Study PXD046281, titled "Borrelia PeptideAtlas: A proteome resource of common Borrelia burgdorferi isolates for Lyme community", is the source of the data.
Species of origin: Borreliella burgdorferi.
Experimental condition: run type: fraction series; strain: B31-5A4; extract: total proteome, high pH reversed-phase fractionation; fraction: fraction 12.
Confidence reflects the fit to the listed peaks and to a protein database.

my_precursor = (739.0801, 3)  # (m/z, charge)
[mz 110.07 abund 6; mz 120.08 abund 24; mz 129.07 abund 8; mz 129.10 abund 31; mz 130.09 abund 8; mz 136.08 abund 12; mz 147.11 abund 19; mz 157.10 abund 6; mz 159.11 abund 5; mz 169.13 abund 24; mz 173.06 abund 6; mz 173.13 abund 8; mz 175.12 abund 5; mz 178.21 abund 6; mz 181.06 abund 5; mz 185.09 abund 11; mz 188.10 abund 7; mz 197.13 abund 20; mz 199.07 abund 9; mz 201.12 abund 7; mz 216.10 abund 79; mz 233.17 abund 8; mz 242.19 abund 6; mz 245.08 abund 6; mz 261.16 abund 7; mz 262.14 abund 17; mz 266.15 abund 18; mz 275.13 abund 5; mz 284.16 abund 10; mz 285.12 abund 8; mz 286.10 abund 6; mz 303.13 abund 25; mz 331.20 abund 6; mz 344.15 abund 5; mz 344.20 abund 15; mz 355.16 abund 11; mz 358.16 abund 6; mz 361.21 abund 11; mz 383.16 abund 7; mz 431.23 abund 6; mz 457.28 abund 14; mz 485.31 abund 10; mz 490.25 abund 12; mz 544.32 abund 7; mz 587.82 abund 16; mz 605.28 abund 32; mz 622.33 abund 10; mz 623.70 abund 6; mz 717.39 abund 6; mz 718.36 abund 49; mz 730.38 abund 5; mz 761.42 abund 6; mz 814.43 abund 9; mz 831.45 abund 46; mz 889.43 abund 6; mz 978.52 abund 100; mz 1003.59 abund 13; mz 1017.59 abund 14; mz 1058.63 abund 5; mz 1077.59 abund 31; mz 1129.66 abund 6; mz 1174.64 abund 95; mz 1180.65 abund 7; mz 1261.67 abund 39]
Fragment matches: no ion series assigned
Putative peptide: unidentified
Neutral mass: 2214.218 Da